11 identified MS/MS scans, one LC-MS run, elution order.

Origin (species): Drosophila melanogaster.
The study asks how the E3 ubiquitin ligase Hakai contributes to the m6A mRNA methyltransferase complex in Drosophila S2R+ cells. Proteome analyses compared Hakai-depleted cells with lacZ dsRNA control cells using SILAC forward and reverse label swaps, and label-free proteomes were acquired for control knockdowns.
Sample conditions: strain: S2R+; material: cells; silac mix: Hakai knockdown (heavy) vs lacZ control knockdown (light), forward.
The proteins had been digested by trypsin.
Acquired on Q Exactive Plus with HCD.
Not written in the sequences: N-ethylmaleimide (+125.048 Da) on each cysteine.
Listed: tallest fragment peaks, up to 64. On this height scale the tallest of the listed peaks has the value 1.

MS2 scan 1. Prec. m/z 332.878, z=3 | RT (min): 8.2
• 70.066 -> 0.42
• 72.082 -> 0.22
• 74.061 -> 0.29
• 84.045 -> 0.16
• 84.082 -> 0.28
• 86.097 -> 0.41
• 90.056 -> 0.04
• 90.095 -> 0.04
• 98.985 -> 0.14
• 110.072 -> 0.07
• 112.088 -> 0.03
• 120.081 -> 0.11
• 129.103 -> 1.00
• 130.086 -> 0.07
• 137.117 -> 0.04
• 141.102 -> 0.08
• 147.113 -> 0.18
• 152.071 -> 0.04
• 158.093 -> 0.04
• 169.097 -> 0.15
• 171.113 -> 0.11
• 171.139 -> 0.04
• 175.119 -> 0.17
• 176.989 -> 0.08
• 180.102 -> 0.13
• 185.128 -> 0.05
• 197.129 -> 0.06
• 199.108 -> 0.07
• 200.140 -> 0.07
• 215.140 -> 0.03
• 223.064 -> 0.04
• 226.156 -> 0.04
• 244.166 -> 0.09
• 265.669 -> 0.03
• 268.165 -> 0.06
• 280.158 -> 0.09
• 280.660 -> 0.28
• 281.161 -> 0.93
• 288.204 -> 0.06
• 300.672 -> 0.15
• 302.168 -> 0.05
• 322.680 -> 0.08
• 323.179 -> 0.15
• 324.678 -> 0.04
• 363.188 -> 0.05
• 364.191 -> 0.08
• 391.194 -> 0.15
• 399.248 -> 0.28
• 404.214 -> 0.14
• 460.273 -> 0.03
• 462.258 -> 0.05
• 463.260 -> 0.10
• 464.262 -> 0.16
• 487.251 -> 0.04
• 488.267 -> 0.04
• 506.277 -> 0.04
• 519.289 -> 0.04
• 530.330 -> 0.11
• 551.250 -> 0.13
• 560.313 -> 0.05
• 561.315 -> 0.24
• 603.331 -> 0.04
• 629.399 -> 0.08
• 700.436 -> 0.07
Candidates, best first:
  AKPAVSAKPK (firm, 99%)
Modifications: none; Calculated mass: 995.6128 Da; Matched intensity: 38%
Interpreted peaks:
imm P 70.066
imm V 72.082
y1++ 74.061
imm K-NH3 84.082
y1-H2O+ 129.103
y1-NH3+ 130.086
y1+ 147.113
b2+ 200.140
y2-H2O+ 226.156
y2+ 244.166
y5++ 265.669
internal PAV 268.165
y8++ 399.248
y5+ 530.330
y6+ 629.399
y7+ 700.436

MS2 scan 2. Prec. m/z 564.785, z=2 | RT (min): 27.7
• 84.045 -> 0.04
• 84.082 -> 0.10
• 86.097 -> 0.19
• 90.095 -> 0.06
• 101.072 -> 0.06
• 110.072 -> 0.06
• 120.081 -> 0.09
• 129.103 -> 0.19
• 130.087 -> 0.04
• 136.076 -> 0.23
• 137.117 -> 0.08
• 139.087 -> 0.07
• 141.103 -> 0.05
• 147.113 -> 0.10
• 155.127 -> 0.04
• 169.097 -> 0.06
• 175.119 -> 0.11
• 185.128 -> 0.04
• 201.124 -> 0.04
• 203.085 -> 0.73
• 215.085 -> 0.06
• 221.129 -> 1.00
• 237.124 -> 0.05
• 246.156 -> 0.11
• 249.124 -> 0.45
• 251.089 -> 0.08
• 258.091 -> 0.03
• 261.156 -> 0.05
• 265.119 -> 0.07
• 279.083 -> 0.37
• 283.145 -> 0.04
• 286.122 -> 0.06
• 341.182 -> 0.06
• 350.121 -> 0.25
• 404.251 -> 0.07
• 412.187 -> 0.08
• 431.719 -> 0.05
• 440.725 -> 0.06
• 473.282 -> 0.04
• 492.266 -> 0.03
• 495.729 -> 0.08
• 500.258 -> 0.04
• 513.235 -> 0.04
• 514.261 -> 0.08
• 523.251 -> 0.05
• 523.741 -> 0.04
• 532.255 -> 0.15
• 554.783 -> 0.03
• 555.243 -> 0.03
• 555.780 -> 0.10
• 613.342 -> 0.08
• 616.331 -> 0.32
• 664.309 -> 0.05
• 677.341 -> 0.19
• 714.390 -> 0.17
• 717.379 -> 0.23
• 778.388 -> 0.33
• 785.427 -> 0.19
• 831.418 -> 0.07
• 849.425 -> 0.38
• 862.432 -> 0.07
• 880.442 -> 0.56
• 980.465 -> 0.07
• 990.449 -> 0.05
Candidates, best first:
  TFYTPDKEK (firm, 99%)
Modifications: none; Calculated mass: 1127.5499 Da; Matched intensity: 46%
Interpreted peaks:
imm E-H2O 84.045
imm K-NH3 84.082
imm F 120.081
y1-H2O+ 129.103
y1-NH3+ 130.087
imm Y 136.076
y1+ 147.113
a2+ 221.129
internal YT-CO 237.124
b2+ 249.124
internal YT 265.119
internal PDK 341.182
y3+ 404.251
b3+ 412.187
y7-H2O++ 431.719
y7++ 440.725
b4+ 513.235
y8++ 514.261
precursor-H2O++ 555.780
y5+ 616.331
y6+ 717.379
y7-H2O+ 862.432
y7+ 880.442
Probable second peptide in the scan: M(+15.99)MATGM(+15.99)NIAR (2+), giving y1+ 175.119, y2+ 246.156, b2+ 279.083, b3+ 350.121, y4+ 473.282, y6+ 677.341, y7+ 778.388, y8+ 849.425, y9+ 980.465

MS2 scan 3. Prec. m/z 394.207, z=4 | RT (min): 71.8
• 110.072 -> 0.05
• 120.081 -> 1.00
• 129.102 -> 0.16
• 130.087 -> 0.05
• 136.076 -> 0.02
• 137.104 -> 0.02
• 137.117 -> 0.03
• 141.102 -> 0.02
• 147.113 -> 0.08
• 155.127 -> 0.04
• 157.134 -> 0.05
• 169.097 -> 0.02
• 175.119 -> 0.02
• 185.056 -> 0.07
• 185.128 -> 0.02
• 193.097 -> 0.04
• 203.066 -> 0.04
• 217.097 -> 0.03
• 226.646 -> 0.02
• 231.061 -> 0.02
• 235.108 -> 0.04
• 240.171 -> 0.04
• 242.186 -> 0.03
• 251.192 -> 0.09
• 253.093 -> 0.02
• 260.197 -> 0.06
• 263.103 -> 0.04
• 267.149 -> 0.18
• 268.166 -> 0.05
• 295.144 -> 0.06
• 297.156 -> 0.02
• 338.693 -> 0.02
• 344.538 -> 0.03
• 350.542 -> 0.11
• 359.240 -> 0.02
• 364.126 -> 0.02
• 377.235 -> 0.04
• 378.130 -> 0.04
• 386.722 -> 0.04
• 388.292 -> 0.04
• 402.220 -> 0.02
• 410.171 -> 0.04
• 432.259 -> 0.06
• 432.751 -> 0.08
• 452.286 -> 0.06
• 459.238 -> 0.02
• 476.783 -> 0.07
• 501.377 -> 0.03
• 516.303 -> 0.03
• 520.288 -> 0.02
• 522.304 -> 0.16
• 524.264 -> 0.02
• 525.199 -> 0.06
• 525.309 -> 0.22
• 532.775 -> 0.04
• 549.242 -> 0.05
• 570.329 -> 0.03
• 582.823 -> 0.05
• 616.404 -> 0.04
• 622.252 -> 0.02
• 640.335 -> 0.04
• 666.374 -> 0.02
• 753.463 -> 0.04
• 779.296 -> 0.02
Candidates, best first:
  FFDDPAQHDLKLK (firm, 99%)
Modifications: none; Calculated mass: 1572.7936 Da; Matched intensity: 75%
Interpreted peaks:
imm H 110.072
imm F 120.081
y1-H2O+ 129.102
y1-NH3+ 130.087
internal PA-CO 141.102
y1+ 147.113
internal PA 169.097
internal DD-CO 203.066
internal DD 231.061
internal FD-CO 235.108
y2-H2O+ 242.186
y4++ 251.192
internal HD 253.093
y2+ 260.197
internal FD 263.103
a2+ 267.149
b2+ 295.144
internal PAQ 297.156
y9+++ 350.542
y6++ 377.235
internal FDD 378.130
y3+ 388.292
b3+ 410.171
y7-H2O++ 432.259
y7-NH3++ 432.751
y8++ 476.783
y4+ 501.377
y9-H2O++ 516.303
b4+ 525.199
y9++ 525.309
internal PAQHD 549.242
y10++ 582.823
y5+ 616.404
b5+ 622.252
y11++ 640.335
y6+ 753.463

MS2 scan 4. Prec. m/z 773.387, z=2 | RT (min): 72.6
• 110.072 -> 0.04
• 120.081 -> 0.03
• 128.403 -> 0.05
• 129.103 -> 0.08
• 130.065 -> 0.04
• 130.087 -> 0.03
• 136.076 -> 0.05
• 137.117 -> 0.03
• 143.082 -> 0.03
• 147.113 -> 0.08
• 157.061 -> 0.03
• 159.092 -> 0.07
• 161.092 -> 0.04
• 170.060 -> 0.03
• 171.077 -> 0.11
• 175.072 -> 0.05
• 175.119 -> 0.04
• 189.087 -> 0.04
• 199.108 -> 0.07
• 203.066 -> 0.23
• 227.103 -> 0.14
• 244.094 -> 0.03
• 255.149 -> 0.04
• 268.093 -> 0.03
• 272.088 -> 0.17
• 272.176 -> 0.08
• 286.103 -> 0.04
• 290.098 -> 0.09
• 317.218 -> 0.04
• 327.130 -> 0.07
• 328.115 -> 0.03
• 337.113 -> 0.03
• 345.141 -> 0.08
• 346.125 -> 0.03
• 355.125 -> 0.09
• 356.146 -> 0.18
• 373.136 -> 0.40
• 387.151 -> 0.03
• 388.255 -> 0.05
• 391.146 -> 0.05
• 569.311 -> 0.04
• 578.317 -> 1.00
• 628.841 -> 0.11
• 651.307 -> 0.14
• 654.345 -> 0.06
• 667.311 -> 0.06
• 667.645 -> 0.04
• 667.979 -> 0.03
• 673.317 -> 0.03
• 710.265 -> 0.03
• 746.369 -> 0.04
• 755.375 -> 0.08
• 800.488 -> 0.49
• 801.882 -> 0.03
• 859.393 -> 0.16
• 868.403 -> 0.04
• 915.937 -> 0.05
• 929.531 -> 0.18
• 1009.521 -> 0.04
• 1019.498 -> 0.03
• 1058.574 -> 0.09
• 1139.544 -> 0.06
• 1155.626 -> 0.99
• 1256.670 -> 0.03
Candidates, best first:
  SDSTPEEPTTLAGIK (firm, 99%)
Modifications: none; Calculated mass: 1544.7570 Da; Matched intensity: 71%
Interpreted peaks:
y1-H2O+ 129.103
y1-NH3+ 130.087
y1+ 147.113
internal ST-CO 161.092
internal ST-H2O 171.077
a2+ 175.072
internal ST 189.087
internal TP 199.108
b2+ 203.066
internal PE 227.103
b3-H2O+ 272.088
b3+ 290.098
y3+ 317.218
internal PEE 356.146
b4-H2O+ 373.136
y4+ 388.255
b4+ 391.146
y11-H2O++ 569.311
y11++ 578.317
y12++ 628.841
y8+ 800.488
y9+ 929.531
y10+ 1058.574
y11+ 1155.626
y12+ 1256.670

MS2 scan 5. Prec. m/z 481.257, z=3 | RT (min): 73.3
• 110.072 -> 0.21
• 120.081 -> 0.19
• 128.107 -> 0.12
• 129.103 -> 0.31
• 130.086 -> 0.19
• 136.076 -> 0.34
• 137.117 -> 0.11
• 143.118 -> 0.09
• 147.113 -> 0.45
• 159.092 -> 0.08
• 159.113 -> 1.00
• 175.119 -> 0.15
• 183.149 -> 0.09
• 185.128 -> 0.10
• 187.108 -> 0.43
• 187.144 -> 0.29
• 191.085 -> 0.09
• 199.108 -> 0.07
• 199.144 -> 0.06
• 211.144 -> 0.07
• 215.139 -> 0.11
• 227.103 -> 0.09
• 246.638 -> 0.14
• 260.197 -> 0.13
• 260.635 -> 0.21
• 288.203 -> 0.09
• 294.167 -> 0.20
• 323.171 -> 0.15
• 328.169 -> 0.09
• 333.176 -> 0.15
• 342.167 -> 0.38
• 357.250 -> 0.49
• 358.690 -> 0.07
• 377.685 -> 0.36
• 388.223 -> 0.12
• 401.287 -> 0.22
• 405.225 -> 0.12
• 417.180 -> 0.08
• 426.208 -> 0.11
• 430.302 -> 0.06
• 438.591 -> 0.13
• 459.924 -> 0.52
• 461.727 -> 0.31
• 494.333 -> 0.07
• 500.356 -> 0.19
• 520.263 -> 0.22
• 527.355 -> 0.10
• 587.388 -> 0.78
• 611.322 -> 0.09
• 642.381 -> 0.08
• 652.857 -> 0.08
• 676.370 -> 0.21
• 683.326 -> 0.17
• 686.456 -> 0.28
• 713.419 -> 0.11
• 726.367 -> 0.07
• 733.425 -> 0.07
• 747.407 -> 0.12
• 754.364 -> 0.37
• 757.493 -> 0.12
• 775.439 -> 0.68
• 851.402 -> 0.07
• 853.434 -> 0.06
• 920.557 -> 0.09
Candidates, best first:
  M(+15.99)ALHIM(+15.99)ADAVPLK (good, 90%)
Modifications: oxidation on M1 and oxidation on M6; Calculated mass: 1440.7469 Da; Matched intensity: 22%
Interpreted peaks:
imm H 110.072
y1-H2O+ 129.103
y1-NH3+ 130.086
y1+ 147.113
a2+ 191.085
y2+ 260.197
y3+ 357.250
b4-CH4SO+ 405.225
precursor-CH4SO+++ 459.924
y5+ 527.355
y6+ 642.381
y7+ 713.419
Probable second peptide in the scan: RHPEYAVSVLLR (3+), giving y1+ 175.119, y2+ 288.203, b2+ 294.167, y3+ 401.287, y4+ 500.356, b4+ 520.263, y5+ 587.388, b5+ 683.326, y6+ 686.456, b6+ 754.364, y7+ 757.493, b7+ 853.434, y8+ 920.557

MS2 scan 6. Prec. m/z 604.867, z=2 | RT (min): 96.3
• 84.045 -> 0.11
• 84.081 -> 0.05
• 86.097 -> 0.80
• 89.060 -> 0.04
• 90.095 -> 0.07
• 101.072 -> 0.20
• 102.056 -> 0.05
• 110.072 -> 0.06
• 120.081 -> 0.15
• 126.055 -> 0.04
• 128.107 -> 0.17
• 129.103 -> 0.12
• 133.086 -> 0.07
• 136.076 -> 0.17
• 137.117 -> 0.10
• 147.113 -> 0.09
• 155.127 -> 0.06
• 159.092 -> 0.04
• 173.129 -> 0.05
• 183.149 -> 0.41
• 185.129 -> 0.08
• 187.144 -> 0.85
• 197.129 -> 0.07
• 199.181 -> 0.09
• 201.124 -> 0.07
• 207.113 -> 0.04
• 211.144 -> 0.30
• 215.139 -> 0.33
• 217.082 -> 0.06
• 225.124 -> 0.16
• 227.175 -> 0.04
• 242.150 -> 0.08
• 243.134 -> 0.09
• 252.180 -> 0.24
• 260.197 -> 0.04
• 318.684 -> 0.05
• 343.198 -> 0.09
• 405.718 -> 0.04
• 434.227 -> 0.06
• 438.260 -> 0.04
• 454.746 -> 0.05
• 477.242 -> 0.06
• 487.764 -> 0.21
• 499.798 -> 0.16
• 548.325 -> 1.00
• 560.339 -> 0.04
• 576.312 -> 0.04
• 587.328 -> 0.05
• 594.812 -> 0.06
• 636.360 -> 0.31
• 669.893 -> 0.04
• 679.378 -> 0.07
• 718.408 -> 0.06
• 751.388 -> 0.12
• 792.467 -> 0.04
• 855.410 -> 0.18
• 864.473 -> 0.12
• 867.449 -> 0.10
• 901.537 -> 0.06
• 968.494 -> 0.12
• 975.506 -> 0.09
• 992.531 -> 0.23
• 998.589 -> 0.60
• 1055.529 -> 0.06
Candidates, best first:
  LPPAEISLLQK (good, 90%)
Modifications: none; Calculated mass: 1207.7176 Da; Matched intensity: 41%
Interpreted peaks:
imm E-H2O 84.045
imm K-NH3 84.081
imm L/I 86.097
imm Q 101.072
imm E 102.056
y1-H2O+ 129.103
y1+ 147.113
a2+ 183.149
b2+ 211.144
y9++ 499.798
y10++ 548.325
y8+ 901.537
y9+ 998.589

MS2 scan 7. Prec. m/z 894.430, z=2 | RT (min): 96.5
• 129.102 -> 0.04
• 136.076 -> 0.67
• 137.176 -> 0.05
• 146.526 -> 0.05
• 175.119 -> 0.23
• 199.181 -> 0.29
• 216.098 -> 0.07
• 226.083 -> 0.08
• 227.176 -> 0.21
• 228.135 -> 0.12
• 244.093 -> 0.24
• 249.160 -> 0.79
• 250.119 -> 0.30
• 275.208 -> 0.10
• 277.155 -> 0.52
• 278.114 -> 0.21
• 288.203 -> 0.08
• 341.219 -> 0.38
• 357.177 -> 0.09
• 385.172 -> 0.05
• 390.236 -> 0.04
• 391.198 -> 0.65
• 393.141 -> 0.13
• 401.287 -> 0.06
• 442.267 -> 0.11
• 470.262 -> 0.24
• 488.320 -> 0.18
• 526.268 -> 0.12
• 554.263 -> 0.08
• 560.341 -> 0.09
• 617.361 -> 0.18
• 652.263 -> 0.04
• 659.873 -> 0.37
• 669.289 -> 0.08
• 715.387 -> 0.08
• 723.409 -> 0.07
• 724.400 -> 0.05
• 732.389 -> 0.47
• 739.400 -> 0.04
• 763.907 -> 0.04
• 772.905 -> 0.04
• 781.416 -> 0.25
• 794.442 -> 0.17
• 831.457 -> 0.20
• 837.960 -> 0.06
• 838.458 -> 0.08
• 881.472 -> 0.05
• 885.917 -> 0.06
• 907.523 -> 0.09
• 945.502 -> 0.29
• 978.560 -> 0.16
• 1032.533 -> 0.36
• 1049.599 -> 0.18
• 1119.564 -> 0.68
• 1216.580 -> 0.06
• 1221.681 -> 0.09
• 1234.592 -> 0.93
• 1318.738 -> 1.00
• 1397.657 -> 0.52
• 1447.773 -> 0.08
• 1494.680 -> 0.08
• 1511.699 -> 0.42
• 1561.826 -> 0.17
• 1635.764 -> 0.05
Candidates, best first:
  YLNYDSSNVDESLIR (firm, 99%)
Modifications: none; Calculated mass: 1786.8374 Da; Matched intensity: 65%
Interpreted peaks:
imm Y 136.076
y1+ 175.119
internal LI-CO 199.181
internal LI 227.176
internal LN 228.135
a2+ 249.160
internal NY-CO 250.119
b2+ 277.155
internal NY 278.114
y2+ 288.203
b3+ 391.198
internal NYD 393.141
y3+ 401.287
y4+ 488.320
a4+ 526.268
b4+ 554.263
y5+ 617.361
b5-NH3+ 652.263
b5+ 669.289
y6+ 732.389
y7+ 831.457
precursor-NH3++ 885.917
y8+ 945.502
y9+ 1032.533
y10+ 1119.564
y11-H2O+ 1216.580
y11+ 1234.592
y12+ 1397.657
y13-NH3+ 1494.680
y13+ 1511.699

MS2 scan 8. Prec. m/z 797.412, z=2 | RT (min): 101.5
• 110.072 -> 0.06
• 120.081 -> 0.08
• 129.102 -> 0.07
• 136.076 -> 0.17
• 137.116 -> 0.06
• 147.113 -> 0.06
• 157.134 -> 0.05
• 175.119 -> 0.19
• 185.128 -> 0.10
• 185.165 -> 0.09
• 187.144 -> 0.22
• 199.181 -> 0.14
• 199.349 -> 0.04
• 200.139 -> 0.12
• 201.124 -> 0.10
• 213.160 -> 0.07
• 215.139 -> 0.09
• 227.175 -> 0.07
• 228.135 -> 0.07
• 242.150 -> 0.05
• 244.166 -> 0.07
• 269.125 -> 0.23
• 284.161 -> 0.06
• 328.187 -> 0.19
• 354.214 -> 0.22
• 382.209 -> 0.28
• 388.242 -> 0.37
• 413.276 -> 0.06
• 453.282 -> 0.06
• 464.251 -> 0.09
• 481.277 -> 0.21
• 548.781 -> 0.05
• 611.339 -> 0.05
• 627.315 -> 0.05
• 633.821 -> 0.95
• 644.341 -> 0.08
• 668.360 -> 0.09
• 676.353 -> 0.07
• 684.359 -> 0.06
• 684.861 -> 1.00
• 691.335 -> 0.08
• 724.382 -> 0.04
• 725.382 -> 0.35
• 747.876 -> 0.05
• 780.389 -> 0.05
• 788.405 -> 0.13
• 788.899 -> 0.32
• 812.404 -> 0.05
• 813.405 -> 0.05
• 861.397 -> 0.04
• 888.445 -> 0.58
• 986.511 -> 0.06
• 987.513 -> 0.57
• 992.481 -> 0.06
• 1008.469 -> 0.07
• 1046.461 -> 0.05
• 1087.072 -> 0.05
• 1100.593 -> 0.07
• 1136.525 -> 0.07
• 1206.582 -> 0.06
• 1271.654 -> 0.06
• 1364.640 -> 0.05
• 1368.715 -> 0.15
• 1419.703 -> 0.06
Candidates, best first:
  VLDIQFNFNDGRR (good, 90%)
Modifications: none; Calculated mass: 1592.8059 Da; Matched intensity: 31%
Interpreted peaks:
imm F 120.081
y1+ 175.119
a2+ 185.165
b2+ 213.160
b3+ 328.187
y3+ 388.242
y10++ 633.821
y11++ 691.335
y12++ 747.876
precursor-H2O++ 788.405
precursor-NH3++ 788.899
y7-NH3+ 861.397
y8-NH3+ 1008.469
y9-NH3+ 1136.525
b10+ 1206.582
y11-NH3+ 1364.640
b12+ 1419.703

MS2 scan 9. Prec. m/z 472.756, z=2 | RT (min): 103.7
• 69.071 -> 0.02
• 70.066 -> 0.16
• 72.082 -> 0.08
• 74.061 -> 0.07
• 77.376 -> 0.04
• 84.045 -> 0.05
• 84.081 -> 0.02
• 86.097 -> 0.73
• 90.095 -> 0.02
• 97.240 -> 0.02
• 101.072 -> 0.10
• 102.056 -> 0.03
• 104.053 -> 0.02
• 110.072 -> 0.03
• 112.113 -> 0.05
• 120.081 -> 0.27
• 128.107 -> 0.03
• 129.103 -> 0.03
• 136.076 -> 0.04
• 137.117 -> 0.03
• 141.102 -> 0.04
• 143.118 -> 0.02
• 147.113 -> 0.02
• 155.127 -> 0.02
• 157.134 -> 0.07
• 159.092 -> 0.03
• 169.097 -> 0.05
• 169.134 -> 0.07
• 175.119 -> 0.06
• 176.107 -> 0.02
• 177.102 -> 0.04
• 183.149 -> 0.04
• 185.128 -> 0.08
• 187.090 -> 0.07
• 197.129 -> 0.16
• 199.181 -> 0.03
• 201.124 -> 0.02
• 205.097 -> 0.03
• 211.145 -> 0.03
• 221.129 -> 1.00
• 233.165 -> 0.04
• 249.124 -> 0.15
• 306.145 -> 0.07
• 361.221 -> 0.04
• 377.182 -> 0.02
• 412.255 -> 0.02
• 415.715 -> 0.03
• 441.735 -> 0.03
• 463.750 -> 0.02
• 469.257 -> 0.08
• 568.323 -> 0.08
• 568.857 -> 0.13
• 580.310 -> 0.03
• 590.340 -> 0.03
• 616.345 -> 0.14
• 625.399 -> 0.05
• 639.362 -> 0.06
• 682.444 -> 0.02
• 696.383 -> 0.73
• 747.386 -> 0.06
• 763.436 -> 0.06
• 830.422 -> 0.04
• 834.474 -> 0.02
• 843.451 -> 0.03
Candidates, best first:
  TFGAVFFR (firm, 99%)
Modifications: none; Calculated mass: 943.4916 Da; Matched intensity: 49%
Interpreted peaks:
imm V 72.082
a1+ 74.061
imm F 120.081
y1+ 175.119
internal FG-CO 177.102
internal FG 205.097
a2+ 221.129
b2+ 249.124
b3+ 306.145
b4+ 377.182
precursor-H2O++ 463.750
y3+ 469.257
y4+ 568.323
y5+ 639.362
y6+ 696.383
y7+ 843.451

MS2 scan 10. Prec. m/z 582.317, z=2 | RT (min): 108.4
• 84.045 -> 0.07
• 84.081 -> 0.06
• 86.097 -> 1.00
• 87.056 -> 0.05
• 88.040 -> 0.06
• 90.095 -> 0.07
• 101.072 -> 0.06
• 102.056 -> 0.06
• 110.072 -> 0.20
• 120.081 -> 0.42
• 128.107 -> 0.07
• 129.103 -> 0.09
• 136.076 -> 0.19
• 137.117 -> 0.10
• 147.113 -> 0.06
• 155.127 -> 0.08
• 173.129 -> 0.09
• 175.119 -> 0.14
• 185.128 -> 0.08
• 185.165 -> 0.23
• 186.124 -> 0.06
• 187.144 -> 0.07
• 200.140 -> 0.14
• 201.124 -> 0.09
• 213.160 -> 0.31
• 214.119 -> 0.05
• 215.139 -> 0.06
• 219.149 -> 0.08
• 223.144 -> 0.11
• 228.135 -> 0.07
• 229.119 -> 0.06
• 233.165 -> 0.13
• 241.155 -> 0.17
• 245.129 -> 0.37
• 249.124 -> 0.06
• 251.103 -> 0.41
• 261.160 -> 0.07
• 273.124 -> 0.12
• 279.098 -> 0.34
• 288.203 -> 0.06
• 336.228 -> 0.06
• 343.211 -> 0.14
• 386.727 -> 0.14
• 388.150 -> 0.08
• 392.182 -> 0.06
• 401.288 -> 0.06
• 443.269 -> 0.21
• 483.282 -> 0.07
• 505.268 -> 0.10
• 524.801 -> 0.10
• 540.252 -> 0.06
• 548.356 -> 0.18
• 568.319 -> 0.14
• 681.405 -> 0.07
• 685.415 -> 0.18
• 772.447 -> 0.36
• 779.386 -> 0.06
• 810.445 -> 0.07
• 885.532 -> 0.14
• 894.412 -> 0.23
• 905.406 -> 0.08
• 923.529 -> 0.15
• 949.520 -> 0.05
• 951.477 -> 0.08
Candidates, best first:
  DYLSHFILR (firm, 99%)
Modifications: none; Calculated mass: 1162.6135 Da; Matched intensity: 54%
Interpreted peaks:
imm L/I 86.097
a1+ 88.040
imm H 110.072
imm F 120.081
imm Y 136.076
internal LS-CO 173.129
y1+ 175.119
internal LS 201.124
internal FI-CO 233.165
a2+ 251.103
internal FI 261.160
b2+ 279.098
y2+ 288.203
y5++ 343.211
y6++ 386.727
b3+ 392.182
y3+ 401.288
y7++ 443.269
y8++ 524.801
y4+ 548.356
y5+ 685.415
y6+ 772.447
y7+ 885.532

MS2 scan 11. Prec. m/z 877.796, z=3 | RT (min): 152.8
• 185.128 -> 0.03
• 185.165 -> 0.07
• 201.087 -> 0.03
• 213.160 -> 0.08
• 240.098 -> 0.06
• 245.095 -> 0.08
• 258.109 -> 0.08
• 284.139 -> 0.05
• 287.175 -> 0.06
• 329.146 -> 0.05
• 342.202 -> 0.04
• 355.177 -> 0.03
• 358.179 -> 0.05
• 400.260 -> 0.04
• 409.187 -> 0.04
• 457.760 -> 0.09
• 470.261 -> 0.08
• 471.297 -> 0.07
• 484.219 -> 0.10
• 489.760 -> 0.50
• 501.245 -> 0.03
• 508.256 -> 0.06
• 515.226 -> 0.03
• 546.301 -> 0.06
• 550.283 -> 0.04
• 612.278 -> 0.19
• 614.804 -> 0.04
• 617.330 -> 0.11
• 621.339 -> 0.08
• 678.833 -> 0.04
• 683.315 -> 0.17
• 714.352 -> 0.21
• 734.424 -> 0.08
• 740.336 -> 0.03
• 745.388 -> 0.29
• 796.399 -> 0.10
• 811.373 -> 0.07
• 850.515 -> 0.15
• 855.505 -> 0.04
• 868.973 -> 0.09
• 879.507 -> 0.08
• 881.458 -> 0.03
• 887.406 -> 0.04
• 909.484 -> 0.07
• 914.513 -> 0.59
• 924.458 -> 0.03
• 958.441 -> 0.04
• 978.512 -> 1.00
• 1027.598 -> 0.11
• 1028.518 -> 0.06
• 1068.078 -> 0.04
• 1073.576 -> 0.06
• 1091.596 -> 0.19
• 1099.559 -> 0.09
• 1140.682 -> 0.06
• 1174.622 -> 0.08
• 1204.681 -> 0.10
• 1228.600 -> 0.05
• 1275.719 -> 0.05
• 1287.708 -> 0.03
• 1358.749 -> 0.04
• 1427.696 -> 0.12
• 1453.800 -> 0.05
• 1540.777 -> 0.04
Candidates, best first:
  LVEQFGAPWAEQAIIPM(+15.99)ILVM(+15.99)SR (firm, 99%)
Modifications: oxidation on M17 and oxidation on M21; Calculated mass: 2630.3601 Da; Matched intensity: 77%
Interpreted peaks:
internal AI 185.128
a2+ 185.165
internal AE 201.087
b2+ 213.160
internal EQ-H2O 240.098
internal PM(+15.99) 245.095
internal EQ 258.109
internal PW 284.139
internal AEQ 329.146
b3+ 342.202
internal APW 355.177
internal IPM(+15.99) 358.179
y3+ 409.187
y8-CH4SO++ 457.760
b4+ 470.261
internal PWAE 484.219
y8++ 489.760
y4+ 508.256
internal WAEQ 515.226
y9++ 546.301
internal PWAEQ 612.278
b5+ 617.330
y5+ 621.339
internal PWAEQA 683.315
y6+ 734.424
b7+ 745.388
y7+ 881.458
y8-CH4SO+ 914.513
y8+ 978.512
y9-CH4SO+ 1027.598
b9+ 1028.518
y9-H2O+ 1073.576
y9+ 1091.596
b10+ 1099.559
y10-CH4SO+ 1140.682
y10+ 1204.681
b11+ 1228.600
y11+ 1275.719
b13+ 1427.696
b14+ 1540.777